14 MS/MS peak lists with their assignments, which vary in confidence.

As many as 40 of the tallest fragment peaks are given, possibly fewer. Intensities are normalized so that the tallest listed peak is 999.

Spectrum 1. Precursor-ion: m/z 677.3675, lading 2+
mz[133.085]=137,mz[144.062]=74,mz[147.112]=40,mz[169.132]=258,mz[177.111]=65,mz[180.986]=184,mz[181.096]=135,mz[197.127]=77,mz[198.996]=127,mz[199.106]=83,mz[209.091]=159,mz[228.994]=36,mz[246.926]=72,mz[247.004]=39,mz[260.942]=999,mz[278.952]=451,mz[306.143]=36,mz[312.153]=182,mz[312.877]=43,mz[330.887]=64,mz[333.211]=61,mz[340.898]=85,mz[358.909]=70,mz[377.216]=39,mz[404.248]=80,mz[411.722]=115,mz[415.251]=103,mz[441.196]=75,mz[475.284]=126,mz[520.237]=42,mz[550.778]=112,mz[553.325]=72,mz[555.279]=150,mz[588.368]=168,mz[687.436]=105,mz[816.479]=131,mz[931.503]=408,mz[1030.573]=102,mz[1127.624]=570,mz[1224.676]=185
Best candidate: EPPVDEVIAASVK, high, 99%
Fragment annotation: [(147.112, "y1"), (199.106, "a2"), (209.091, "b2-H2O"), (306.143, "b3-H2O"), (312.153, "internal PVD"), (333.211, "y3"), (404.248, "y4"), (441.196, "internal PVDE"), (475.284, "y5"), (520.237, "b5-H2O"), (588.368, "y6"), (687.436, "y7"), (816.479, "y8"), (931.503, "y9"), (1030.573, "y10"), (1127.624, "y11"), (1224.676, "y12")]

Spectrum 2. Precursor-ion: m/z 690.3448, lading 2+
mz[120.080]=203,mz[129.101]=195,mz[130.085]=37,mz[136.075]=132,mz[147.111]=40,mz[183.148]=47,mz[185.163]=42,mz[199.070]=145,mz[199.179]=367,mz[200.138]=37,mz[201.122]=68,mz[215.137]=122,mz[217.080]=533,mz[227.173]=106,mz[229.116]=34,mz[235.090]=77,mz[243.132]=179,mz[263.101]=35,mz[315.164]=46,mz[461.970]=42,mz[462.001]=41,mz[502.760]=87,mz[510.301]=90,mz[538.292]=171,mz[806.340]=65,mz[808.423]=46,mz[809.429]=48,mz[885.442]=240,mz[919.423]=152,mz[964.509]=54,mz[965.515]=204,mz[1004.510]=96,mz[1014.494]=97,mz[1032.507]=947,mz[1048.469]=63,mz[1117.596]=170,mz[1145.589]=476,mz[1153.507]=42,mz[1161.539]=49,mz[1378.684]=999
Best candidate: LISSHPSYFLES, fairly high, 90%
Fragment annotation: [(120.080, "Imm-F"), (136.075, "Imm-Y"), (199.179, "a2"), (201.122, "internal IS"), (215.137, "internal LE-CO"), (217.080, "y2-H2O"), (227.173, "b2"), (235.090, "y2"), (243.132, "internal LE"), (510.301, "a5"), (538.292, "b5"), (885.442, "b8"), (1004.510, "a9"), (1014.494, "b9-H2O"), (1032.507, "b9"), (1048.469, "y9-H2O"), (1117.596, "a10"), (1145.589, "b10"), (1153.507, "y10")]

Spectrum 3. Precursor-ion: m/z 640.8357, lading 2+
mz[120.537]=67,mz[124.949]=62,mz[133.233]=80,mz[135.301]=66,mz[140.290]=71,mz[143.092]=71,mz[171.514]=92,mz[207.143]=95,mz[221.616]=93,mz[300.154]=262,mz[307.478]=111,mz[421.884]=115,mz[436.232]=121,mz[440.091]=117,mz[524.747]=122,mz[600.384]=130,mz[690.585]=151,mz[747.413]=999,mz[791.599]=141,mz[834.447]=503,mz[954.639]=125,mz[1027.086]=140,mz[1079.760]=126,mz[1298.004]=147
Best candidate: LGEFSPTINFR, fairly high, 90%
Fragment annotation: [(300.154, "b3"), (436.232, "y3"), (747.413, "y6"), (834.447, "y7")]

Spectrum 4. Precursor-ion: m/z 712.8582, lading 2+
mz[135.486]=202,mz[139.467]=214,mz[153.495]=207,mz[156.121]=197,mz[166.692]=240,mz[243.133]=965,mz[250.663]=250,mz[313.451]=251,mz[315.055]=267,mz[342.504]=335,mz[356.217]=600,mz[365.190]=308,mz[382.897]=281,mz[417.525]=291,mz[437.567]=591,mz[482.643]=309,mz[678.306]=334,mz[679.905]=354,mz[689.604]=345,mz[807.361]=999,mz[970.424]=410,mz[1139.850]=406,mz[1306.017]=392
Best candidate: ELIVYPTGETM(ox)R, fairly high, 90%
Fragment annotation: [(243.133, "b2"), (356.217, "b3"), (807.361, "y7"), (970.424, "y8")]

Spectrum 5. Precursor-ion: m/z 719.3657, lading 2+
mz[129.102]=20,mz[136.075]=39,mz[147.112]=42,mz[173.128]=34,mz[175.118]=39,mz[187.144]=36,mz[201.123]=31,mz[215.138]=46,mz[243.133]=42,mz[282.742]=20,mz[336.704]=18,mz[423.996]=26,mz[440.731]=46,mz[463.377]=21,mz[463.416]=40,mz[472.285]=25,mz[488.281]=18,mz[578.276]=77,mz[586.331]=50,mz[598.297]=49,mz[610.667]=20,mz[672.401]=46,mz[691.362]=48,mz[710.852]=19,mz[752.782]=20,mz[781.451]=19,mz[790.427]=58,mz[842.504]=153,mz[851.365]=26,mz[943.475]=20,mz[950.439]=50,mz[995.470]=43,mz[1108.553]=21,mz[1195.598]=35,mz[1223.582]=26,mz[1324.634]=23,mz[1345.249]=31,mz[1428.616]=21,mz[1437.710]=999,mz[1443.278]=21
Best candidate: ITDGNFVITSADGK, high, 99%
Fragment annotation: [(129.102, "y1-H2O"), (147.112, "y1"), (187.144, "a2"), (215.138, "b2"), (578.276, "y6"), (691.362, "y7"), (710.852, "prec-NH3^2+"), (790.427, "y8"), (1108.553, "y11"), (1223.582, "y12"), (1324.634, "y13"), (1437.710, "prec")]

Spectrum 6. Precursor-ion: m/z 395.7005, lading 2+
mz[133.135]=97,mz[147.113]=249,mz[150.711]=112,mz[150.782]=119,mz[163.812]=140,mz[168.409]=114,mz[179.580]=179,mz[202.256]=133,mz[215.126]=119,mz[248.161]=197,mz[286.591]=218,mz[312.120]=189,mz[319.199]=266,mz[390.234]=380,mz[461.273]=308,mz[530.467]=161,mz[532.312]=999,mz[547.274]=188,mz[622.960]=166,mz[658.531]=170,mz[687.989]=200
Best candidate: EEAAAATK, high, 99%
Fragment annotation: [(147.113, "y1"), (248.161, "y2"), (312.120, "b3-H2O"), (319.199, "y3"), (390.234, "y4"), (461.273, "y5"), (532.312, "y6")]

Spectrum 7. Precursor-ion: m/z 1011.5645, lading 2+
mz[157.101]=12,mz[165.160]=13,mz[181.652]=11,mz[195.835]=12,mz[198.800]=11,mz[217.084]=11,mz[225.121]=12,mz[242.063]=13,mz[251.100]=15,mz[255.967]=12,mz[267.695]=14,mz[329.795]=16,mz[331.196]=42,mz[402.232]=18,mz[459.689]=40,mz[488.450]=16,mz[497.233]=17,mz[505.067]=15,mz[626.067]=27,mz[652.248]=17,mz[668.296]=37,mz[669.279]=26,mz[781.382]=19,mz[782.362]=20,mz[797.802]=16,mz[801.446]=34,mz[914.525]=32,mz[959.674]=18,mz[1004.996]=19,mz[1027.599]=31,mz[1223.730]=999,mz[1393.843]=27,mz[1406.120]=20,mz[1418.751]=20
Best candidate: EIANSNGIPVLINATIAPSK, fairly high, 90%
Fragment annotation: [(225.121, "b2-H2O"), (331.196, "y3"), (402.232, "y4"), (497.233, "b5-H2O"), (668.296, "b7-H2O"), (669.279, "b7-NH3"), (781.382, "b8-H2O"), (782.362, "b8-NH3"), (801.446, "y8"), (914.525, "y9"), (1027.599, "y10"), (1223.730, "y12"), (1393.843, "y14")]

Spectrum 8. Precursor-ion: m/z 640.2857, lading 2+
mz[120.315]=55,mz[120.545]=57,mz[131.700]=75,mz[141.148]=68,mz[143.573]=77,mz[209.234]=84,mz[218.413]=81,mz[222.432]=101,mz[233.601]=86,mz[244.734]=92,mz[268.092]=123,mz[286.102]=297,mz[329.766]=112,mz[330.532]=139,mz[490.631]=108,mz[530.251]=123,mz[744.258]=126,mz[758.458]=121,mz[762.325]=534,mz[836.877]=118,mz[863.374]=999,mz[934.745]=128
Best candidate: DSTITDEDIDR, low, 60%
Fragment annotation: [(286.102, "b3-H2O"), (530.251, "y9-H2O^2+"), (762.325, "b7"), (863.374, "y7")]

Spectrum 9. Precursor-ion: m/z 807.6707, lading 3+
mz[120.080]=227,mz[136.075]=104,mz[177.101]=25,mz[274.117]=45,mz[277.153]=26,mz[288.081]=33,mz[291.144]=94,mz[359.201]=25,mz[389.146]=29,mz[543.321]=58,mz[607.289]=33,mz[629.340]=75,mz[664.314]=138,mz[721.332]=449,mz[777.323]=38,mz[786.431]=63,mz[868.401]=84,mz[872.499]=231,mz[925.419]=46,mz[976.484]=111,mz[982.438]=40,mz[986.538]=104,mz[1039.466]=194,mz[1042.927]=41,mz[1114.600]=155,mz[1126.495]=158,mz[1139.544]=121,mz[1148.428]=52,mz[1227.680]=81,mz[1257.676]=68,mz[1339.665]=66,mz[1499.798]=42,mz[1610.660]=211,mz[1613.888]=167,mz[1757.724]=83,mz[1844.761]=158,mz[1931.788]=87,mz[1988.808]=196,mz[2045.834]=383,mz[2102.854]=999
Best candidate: GYGGGGRREGGGYGGGDGGSYGGGGGGW, low, 60%
Fragment annotation: [(136.075, "Imm-Y"), (1042.927, "b25-H2O^2+"), (1931.788, "b22"), (1988.808, "b23"), (2045.834, "b24"), (2102.854, "b25")]

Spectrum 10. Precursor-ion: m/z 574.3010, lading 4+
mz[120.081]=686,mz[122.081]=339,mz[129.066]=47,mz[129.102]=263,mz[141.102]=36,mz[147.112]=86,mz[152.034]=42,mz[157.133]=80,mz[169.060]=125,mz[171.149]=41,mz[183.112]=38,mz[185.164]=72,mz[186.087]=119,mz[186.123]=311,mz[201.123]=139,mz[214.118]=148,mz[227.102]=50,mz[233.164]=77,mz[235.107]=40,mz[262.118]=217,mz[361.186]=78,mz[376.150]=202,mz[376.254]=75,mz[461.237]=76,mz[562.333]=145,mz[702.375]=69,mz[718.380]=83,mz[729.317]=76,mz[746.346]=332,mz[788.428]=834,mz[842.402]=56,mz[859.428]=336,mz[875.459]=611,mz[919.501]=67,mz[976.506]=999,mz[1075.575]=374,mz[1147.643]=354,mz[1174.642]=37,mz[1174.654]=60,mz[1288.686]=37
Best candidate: GQGKPYDIFNVVTSPEWTKK, high, 99%
Fragment annotation: [(120.081, "Imm-F"), (129.102, "y1-H2O"), (147.112, "y1"), (169.060, "b2-NH3"), (183.112, "internal VT-H2O"), (186.087, "b2"), (186.123, "internal GK"), (201.123, "internal VT"), (214.118, "internal NV"), (227.102, "internal PE"), (262.118, "internal FN"), (361.186, "internal FNV"), (376.150, "internal PYD"), (376.254, "y3"), (562.333, "y4"), (718.380, "y12^2+"), (729.317, "b7-NH3"), (746.346, "b7"), (788.428, "y6"), (842.402, "b8-NH3"), (859.428, "b8"), (875.459, "y7"), (976.506, "y8"), (1075.575, "y9"), (1174.642, "y10"), (1288.686, "y11")]

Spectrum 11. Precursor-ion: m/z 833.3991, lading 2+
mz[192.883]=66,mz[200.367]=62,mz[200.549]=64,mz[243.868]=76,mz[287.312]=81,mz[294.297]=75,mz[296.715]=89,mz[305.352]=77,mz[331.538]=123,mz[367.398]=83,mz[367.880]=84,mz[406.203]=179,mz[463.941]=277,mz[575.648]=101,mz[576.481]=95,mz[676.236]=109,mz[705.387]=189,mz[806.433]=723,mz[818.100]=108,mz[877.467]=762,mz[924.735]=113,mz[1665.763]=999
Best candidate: AGSDEESLATSIVSSGR, fairly high, 90%
Fragment annotation: [(406.203, "y4"), (676.236, "b7"), (705.387, "y7"), (806.433, "y8"), (877.467, "y9")]

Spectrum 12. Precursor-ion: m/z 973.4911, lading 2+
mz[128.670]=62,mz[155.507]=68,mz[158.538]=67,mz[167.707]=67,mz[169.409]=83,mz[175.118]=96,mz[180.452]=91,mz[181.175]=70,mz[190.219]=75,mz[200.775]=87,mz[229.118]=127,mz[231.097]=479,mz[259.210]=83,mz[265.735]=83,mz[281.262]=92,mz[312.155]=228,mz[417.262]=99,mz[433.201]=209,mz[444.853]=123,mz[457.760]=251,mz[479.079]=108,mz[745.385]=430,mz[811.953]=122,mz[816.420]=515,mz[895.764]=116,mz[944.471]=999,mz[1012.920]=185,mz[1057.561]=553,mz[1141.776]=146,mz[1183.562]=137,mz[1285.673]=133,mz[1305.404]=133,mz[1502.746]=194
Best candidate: TELTTDDLLQAAQIEER, high, 99%
Fragment annotation: [(175.118, "y1"), (229.118, "internal DL"), (231.097, "b2"), (433.201, "y3"), (745.385, "y6"), (816.420, "y7"), (944.471, "y8"), (1057.561, "y9"), (1285.673, "y11")]

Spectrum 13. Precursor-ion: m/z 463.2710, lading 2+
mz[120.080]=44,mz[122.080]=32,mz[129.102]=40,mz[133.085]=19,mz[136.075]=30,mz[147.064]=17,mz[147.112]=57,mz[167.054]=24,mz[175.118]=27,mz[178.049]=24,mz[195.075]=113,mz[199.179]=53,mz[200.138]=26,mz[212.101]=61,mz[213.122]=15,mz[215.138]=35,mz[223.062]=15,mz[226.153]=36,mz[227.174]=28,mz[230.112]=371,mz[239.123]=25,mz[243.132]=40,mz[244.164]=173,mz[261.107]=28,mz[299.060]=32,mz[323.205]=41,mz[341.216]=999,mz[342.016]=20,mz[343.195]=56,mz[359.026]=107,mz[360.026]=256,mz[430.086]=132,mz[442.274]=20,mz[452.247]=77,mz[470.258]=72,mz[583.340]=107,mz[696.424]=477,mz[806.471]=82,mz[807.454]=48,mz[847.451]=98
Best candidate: TQLLEPPK, high, 99%
Fragment annotation: [(129.102, "y1-H2O"), (147.112, "y1"), (199.179, "internal LL-CO"), (212.101, "b2-H2O"), (215.138, "internal LE-CO"), (226.153, "y2-H2O"), (227.174, "internal LL"), (230.112, "b2"), (243.132, "internal LE"), (244.164, "y2"), (323.205, "y3-H2O"), (341.216, "y3"), (343.195, "b3"), (452.247, "y4-H2O"), (470.258, "y4"), (583.340, "y5"), (696.424, "y6"), (806.471, "y7-H2O"), (807.454, "y7-NH3")]

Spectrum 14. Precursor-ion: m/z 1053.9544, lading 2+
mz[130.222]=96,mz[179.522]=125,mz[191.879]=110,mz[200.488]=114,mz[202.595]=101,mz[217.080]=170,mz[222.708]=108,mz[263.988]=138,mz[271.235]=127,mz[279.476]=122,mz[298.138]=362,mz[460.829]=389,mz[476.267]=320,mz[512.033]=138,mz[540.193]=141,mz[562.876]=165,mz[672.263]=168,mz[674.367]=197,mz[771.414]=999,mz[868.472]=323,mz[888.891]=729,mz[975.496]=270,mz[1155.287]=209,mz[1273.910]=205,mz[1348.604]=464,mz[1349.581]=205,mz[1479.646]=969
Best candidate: SENPEAMEEDGVDEVSEIK, fairly high, 90%
Fragment annotation: [(217.080, "b2"), (298.138, "internal PEA"), (476.267, "y4"), (540.193, "b5-NH3"), (888.891, "y16^2+"), (975.496, "y9"), (1348.604, "y12"), (1479.646, "y13")]

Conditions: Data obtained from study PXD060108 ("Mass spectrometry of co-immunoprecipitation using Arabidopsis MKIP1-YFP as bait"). The specimen is from Arabidopsis thaliana. enzyme=trypsin. Instrument for these spectra: Q Exactive. The software merged each recognised isotope cluster into one peak at charge 1.